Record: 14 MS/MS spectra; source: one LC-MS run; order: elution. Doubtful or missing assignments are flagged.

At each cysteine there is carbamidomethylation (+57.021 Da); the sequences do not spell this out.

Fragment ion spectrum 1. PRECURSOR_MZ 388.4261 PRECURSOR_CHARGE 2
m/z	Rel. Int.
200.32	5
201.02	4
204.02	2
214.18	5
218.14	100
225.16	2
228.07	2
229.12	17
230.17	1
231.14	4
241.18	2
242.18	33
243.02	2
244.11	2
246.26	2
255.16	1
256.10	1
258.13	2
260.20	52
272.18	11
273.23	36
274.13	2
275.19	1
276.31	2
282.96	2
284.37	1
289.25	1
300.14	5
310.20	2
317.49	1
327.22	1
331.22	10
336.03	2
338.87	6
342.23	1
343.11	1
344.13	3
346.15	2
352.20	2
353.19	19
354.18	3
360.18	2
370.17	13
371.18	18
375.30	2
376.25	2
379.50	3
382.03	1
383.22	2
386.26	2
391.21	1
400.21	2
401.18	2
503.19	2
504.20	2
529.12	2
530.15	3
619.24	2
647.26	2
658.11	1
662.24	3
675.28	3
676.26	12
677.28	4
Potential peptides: unidentified
Observed mass: 774.838 Da

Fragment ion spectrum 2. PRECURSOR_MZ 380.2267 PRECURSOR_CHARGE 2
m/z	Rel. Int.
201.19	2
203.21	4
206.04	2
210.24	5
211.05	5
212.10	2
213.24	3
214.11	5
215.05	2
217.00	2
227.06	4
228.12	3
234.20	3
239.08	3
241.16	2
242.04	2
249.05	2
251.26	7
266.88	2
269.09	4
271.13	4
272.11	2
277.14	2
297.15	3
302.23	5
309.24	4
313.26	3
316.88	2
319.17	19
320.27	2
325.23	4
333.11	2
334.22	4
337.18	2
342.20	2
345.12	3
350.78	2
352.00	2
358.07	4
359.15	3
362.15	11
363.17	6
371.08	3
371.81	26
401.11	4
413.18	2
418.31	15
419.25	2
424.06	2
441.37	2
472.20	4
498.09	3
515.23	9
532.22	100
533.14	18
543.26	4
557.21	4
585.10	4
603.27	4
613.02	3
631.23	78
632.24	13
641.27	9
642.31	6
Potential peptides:
  KVNVGSR | fairly high, 95%
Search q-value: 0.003
Organism: Bacillus subtilis
Observed mass: 758.439 Da
Stretches of unproven order: G5-R7
Explained peaks: 211.05 = b2-NH3+; 319.17 = y3+; 325.23 = b3-NH3+; 342.20 = b3+; 418.31 = y4+; 419.25 = y4+ isotope; 515.23 = y5-NH3+; 532.22 = y5+; 533.14 = y5+ isotope; 631.23 = y6+; 632.24 = y6+ isotope

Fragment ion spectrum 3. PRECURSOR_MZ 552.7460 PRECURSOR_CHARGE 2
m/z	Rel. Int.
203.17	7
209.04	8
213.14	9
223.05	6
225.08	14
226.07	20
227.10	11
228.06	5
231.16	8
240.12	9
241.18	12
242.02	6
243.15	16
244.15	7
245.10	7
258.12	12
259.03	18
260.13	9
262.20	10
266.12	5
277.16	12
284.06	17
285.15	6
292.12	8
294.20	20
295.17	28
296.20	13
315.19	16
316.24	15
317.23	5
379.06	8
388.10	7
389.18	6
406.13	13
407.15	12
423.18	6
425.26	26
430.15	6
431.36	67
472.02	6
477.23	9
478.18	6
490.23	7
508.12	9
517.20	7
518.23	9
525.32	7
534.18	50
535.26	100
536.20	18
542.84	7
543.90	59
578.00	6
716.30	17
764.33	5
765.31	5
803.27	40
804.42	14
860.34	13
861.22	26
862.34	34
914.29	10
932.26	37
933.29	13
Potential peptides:
  ATESYQYDK | high, 99%
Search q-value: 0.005
Organism: Bacillus subtilis
Observed mass: 1103.477 Da
Stretches of unproven order: D8-K9
Explained peaks: 262.20 = y2+; 277.16 = y4++; 284.06 = b3-H2O+; 425.26 = y3+; 517.20 = y8++; 534.18 = b5-H2O+; 543.90 = p-H2O++; 716.30 = y5+; 803.27 = y6+; 804.42 = y6+ isotope; 914.29 = y7-H2O+; 932.26 = y7+; 933.29 = y7+ isotope

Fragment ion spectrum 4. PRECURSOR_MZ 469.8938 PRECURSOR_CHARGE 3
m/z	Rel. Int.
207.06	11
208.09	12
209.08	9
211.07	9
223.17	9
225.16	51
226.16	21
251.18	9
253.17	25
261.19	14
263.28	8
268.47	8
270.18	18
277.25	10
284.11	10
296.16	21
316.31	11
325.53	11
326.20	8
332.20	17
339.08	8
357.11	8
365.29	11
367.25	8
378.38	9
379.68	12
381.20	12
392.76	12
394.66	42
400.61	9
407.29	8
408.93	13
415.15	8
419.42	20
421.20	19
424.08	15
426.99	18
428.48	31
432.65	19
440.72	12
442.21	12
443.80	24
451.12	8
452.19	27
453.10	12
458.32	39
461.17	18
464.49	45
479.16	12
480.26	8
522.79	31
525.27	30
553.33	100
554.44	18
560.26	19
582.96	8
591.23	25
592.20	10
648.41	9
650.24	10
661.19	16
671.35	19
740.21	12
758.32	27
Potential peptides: no confident match
Observed mass: 1406.660 Da

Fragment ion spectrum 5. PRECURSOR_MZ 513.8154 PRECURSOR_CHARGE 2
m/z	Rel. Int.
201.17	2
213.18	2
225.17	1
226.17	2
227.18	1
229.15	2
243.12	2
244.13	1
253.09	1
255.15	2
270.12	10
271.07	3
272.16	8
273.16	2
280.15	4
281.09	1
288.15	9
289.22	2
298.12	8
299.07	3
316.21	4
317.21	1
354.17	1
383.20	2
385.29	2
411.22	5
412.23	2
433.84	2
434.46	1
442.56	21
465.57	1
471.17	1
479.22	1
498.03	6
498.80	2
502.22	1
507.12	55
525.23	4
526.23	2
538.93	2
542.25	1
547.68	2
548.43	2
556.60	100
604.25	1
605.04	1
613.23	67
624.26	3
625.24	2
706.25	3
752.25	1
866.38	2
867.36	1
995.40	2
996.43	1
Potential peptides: unknown
Observed mass: 1025.616 Da

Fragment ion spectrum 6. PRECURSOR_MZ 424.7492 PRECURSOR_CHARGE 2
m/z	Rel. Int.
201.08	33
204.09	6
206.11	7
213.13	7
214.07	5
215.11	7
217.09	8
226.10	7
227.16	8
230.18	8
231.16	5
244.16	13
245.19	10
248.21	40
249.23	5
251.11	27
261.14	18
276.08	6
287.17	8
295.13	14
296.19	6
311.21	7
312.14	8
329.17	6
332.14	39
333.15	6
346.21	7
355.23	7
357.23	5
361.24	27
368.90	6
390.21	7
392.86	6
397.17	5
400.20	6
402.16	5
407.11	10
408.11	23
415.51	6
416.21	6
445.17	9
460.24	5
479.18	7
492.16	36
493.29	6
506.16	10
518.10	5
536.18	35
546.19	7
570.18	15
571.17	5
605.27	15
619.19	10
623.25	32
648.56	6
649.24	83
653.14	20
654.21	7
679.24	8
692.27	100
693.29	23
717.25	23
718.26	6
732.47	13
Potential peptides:
  GVSIMITK | medium, 80%
Observed mass: 847.484 Da
Explained peaks: 226.10 = b3-H2O+; 230.18 = y2-H2O+; 244.16 = b3+; 248.21 = y2+; 357.23 = b4+; 361.24 = y3+; 492.16 = y4+; 493.29 = y4+ isotope; 605.27 = y5+; 692.27 = y6+; 693.29 = y6+ isotope

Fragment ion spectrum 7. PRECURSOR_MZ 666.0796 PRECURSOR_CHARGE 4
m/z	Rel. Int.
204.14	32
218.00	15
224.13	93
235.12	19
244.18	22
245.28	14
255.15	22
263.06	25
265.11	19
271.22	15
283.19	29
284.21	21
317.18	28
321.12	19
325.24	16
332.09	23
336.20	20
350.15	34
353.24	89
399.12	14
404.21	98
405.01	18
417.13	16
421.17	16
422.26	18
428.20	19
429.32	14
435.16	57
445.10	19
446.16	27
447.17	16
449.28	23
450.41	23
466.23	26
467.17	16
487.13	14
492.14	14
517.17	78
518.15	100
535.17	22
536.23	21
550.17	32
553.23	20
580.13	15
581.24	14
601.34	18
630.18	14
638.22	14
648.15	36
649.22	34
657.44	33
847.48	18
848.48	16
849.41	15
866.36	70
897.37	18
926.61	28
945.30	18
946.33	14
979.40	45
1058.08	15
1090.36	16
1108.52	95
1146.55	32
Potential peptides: unidentified
Observed mass: 2660.289 Da

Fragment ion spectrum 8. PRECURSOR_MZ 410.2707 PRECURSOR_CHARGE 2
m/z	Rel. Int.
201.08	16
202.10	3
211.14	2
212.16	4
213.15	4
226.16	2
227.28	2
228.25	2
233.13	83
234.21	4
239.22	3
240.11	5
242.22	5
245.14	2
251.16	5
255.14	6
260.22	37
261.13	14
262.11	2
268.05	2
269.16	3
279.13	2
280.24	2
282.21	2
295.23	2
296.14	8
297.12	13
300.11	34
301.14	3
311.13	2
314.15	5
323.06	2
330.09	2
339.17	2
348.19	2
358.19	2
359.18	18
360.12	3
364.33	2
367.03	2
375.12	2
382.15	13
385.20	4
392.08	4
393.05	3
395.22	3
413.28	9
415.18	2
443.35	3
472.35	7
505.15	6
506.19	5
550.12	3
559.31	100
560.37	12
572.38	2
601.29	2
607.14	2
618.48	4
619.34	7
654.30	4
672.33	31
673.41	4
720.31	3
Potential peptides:
  FLSLVLK | fairly high, 95%
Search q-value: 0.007
Organism: Bacillus subtilis
Observed mass: 818.527 Da
Stretches of unproven order: none
Explained peaks: 233.13 = a2+; 260.22 = y2+; 261.13 = b2+; 330.09 = b3-H2O+; 348.19 = b3+; 359.18 = y3+; 360.12 = y3+ isotope; 472.35 = y4+; 559.31 = y5+; 560.37 = b5+; 672.33 = y6+; 673.41 = b6+

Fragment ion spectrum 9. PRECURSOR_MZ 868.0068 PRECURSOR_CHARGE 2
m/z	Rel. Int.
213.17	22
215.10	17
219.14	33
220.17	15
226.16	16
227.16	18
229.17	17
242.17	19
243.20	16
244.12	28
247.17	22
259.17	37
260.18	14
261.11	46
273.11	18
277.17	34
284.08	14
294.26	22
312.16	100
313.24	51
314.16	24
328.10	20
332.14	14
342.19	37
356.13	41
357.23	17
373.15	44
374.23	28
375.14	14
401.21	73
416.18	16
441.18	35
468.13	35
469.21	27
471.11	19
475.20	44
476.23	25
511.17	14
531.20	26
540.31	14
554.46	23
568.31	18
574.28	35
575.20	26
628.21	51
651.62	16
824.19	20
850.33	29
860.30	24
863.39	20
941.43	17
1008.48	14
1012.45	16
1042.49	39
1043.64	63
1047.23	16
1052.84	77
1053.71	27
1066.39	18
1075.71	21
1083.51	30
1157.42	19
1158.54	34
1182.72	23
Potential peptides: not identified
Observed mass: 1733.999 Da

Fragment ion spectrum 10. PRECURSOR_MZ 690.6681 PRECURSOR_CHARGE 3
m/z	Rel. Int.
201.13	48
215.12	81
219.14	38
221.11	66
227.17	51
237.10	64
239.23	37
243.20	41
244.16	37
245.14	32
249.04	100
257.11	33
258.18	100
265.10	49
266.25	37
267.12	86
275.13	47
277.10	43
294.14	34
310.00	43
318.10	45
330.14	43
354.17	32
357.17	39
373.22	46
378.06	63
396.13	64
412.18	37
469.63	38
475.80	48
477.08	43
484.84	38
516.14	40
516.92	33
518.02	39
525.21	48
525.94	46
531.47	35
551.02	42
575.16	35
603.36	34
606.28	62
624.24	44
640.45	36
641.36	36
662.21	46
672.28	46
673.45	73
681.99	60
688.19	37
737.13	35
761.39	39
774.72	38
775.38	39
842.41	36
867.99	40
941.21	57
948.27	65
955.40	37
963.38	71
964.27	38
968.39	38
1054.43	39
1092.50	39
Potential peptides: not identified
Observed mass: 2068.982 Da

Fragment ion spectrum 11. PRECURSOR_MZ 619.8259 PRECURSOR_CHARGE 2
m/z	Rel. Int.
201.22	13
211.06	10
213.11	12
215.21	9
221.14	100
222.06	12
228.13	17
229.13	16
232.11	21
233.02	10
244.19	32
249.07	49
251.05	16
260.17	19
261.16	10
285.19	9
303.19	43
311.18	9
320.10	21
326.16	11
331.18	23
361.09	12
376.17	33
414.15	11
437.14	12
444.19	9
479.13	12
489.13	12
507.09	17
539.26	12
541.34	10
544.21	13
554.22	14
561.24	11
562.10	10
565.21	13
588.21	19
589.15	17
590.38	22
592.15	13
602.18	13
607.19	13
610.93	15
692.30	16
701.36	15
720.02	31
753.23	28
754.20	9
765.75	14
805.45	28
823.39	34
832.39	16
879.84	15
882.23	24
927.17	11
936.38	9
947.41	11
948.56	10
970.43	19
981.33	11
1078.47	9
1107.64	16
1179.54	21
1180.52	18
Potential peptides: unknown
Observed mass: 1237.637 Da

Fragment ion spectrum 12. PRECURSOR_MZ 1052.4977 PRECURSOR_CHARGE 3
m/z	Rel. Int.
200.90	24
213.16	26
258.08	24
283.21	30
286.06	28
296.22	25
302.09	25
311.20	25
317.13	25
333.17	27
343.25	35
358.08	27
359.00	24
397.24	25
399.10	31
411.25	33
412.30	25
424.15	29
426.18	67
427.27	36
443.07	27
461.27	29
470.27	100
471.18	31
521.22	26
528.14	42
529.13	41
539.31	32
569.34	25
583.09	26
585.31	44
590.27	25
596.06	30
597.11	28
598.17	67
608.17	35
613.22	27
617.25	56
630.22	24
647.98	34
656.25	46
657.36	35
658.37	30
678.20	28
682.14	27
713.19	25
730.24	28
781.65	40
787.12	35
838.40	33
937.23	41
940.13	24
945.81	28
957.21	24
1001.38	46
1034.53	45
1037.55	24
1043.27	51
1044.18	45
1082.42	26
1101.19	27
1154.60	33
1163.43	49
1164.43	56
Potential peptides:
  IADQTEGELIGDEVLDELFEDEYAKGEK | low, 45%
  IADQTEGELLGDEVLDELFEDEYAKGEK | low, 45%
Observed mass: 3154.471 Da
Explained peaks for the first candidate: 258.08 = y2-H2O+; 333.17 = y3+; 461.27 = y4+; 630.22 = a6+; 957.21 = b9+ or y16++; 1043.27 = y18++

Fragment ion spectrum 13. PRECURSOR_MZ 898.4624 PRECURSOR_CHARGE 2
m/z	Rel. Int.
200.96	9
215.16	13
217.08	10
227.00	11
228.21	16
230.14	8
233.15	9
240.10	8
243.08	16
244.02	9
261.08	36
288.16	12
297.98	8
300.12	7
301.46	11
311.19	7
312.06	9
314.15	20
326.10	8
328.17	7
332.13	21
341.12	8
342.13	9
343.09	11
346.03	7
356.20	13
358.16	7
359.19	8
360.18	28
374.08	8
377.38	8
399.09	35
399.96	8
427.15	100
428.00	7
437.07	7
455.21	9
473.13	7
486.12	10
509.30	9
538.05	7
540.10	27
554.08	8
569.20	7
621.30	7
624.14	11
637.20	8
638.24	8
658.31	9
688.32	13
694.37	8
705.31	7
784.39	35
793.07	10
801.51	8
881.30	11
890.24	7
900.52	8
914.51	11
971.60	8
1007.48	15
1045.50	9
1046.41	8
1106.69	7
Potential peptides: no peptide assigned
Observed mass: 1794.910 Da

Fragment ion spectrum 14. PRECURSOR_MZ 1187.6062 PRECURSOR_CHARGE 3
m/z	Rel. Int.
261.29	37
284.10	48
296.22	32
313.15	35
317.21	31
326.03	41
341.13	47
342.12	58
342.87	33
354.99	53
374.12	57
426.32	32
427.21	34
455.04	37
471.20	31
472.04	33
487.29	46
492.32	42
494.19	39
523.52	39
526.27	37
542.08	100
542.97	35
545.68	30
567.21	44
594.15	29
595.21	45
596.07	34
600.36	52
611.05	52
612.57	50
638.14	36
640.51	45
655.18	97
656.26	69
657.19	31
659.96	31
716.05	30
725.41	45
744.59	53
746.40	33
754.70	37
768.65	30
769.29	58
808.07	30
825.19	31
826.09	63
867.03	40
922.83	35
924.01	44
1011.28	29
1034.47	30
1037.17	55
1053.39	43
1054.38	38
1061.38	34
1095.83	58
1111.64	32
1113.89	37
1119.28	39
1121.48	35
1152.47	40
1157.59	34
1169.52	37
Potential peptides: unknown
Observed mass: 3559.797 Da

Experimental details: This one is from Bacillus subtilis subsp. subtilis NCIB 3610 = ATCC 6051 = DSM 10. Experimental condition: strain: NCIB 3610; material: pellicle biofilm cells; time: 32 h. Enzyme used for proteolysis: trypsin. Fragmentation mode: HCD. Fragments were measured at unit resolution, so match them within 0.5 m/z.